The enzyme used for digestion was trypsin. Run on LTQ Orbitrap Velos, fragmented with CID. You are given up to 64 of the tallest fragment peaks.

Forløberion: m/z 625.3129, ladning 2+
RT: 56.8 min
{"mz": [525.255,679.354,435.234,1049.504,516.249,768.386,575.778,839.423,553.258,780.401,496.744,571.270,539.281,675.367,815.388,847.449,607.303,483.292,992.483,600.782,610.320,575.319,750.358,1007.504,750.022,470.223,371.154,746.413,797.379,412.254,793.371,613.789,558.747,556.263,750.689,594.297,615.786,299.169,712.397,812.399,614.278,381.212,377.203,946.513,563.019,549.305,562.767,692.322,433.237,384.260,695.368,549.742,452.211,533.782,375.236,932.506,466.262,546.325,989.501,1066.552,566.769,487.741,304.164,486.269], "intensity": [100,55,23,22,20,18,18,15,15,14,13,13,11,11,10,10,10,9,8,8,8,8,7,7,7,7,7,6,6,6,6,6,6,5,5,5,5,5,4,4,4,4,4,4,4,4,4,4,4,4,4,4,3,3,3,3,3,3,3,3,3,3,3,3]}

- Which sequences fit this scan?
  1. VTGPDTPFPYR (0.99)

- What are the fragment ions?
  435.234: y3
679.354: y5
780.401: y6
992.483: y8
496.744: y8++
1049.504: y9
525.255: y9++
575.778: y10++
470.223: b5
571.270: b6
815.388: b8
487.741: y8-H2O++
516.249: y9-H2O++
566.769: y10-H2O++
452.211: b5-H2O
553.258: b6-H2O
797.379: b8-H2O
371.154: int(TGPD)

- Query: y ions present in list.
  y3, y5, y6, y8, y9 and y10.

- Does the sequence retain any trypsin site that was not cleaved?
  None were missed.